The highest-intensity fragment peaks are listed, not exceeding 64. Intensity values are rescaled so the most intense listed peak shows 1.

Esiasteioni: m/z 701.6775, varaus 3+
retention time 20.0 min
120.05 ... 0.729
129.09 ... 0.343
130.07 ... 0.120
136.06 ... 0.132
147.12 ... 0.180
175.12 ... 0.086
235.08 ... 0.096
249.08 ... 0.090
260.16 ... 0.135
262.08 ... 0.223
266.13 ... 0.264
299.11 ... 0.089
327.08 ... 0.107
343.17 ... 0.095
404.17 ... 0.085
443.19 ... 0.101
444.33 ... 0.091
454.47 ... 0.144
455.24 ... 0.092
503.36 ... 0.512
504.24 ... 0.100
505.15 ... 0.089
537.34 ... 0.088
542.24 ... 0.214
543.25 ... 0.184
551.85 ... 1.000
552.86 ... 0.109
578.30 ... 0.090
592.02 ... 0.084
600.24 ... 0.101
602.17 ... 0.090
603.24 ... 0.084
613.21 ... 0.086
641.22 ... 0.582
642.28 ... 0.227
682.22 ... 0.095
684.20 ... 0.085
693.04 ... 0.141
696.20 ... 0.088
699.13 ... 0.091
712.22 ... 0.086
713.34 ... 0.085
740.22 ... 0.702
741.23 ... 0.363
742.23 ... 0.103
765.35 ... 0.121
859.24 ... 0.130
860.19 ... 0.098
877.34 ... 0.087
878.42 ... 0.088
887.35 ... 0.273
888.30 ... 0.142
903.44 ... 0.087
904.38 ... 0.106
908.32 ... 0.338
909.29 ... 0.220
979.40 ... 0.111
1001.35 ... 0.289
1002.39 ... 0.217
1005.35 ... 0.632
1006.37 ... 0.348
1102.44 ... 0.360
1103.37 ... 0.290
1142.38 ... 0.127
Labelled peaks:
y1: 147.12
y3: 404.17
y4++: 260.16
y7: 908.32
y8: 1005.35
y8++: 503.36
y9: 1102.44
y9++: 551.85
b2: 266.13
b4: 542.24
b5: 641.22
b6: 740.22
b7: 887.35
b8: 1001.35
b16++: 979.40
y1-H2O: 129.09
b2-NH3: 249.08
y5 or y11++: 682.22
imm(F): 120.05
imm(Y): 136.06
b5 isotope: 642.28
b6 isotope: 741.23
b7 isotope: 888.30
y7 isotope: 909.29
b8 isotope: 1002.39
y8 isotope: 1006.37
y9 isotope: 1103.37
Plausible peptides:
#1 HQFEVVFNPPPEYDKEK (0.99)
PTMs: none
Elemental formula: C98H139N23O29
Calculated monoisotopic mass: 2102.0109 Da
Matched intensity: 70%
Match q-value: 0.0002
Protein match: RE13646p (PNKP, Q8MZ20)
Stretches of unproven order: H1-Q2, F3-E4, P11-Y13, K15-E16

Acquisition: Species listed for the study: Drosophila melanogaster and Homo sapiens. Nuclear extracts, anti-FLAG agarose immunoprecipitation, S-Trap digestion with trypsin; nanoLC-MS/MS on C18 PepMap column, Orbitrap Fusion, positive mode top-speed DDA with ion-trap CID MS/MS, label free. The proteins had been digested by trypsin. Which instrument? Orbitrap Fusion. Fragment tolerance: 0.5 m/z.